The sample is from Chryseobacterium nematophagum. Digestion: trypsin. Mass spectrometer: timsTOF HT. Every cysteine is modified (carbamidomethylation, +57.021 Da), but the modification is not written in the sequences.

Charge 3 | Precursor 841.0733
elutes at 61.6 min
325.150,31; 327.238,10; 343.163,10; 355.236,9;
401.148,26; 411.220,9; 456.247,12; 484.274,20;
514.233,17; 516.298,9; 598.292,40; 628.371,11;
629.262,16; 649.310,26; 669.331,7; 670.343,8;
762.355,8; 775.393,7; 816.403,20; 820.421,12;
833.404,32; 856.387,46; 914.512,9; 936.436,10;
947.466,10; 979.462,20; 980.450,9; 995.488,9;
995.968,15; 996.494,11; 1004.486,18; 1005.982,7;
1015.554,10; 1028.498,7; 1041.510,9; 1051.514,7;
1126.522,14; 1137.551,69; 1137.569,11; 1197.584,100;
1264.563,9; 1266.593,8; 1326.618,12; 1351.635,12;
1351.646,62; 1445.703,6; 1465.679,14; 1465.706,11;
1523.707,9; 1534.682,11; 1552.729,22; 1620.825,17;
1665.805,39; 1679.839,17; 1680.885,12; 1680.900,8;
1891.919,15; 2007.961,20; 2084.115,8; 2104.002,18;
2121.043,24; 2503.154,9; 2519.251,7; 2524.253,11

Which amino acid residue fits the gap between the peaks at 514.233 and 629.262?
The gap amounts to 115.029; the matching residue is aspartate (D) at residue mass 115.027.

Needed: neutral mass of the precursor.
In daltons, 2520.198, from (m/z − 1.00728) × 3.

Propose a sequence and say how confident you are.
[Gln->pyro-Glu]-QSAMLDNLLSNPQFYFANEHAK
Reliability: 0.99

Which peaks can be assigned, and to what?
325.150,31 ?; 327.238,10 ?; 343.163,10 int. LDN; 355.236,9 ?;
401.148,26 b4; 411.220,9 ?; 456.247,12 int. LDNL; 484.274,20 ?;
514.233,17 b5; 516.298,9 ?; 598.292,40 y5; 628.371,11 ?;
629.262,16 b6; 649.310,26 ?; 669.331,7 y6; 670.343,8 ?;
762.355,8 ?; 775.393,7 ?; 816.403,20 y7; 820.421,12 ?;
833.404,32 y14²⁺; 856.387,46 b8; 914.512,9 ?; 936.436,10 ?;
947.466,10 ?; 979.462,20 y8; 980.450,9 ?; 995.488,9 y17-H2O²⁺;
995.968,15 y17-NH3²⁺; 996.494,11 ?; 1004.486,18 y17²⁺; 1005.982,7 ?;
1015.554,10 ?; 1028.498,7 ?; 1041.510,9 ?; 1051.514,7 ?;
1126.522,14 y9; 1137.551,69 ?; 1137.569,11 ?; 1197.584,100 ?;
1264.563,9 ?; 1266.593,8 ?; 1326.618,12 ?; 1351.635,12 ?;
1351.646,62 y11; 1445.703,6 ?; 1465.679,14 y12; 1465.706,11 ?;
1523.707,9 ?; 1534.682,11 ?; 1552.729,22 y13; 1620.825,17 ?;
1665.805,39 y14; 1679.839,17 ?; 1680.885,12 ?; 1680.900,8 ?;
1891.919,15 ?; 2007.961,20 y17; 2084.115,8 ?; 2104.002,18 y18-NH3;
2121.043,24 y18; 2503.154,9 ?; 2519.251,7 ?; 2524.253,11 ?

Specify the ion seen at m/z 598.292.
The peak at m/z 598.292 is the ion y5, which here means the last 5 residues (NEHAK), charge 1+.

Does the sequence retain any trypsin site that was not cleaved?
None present.

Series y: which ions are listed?
y5, y6, y7, y8, y9, y11, y12, y13, y14, y17 and y18.

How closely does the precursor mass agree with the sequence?
The theoretical m/z is 841.0654, which gives an error of +9.4 ppm.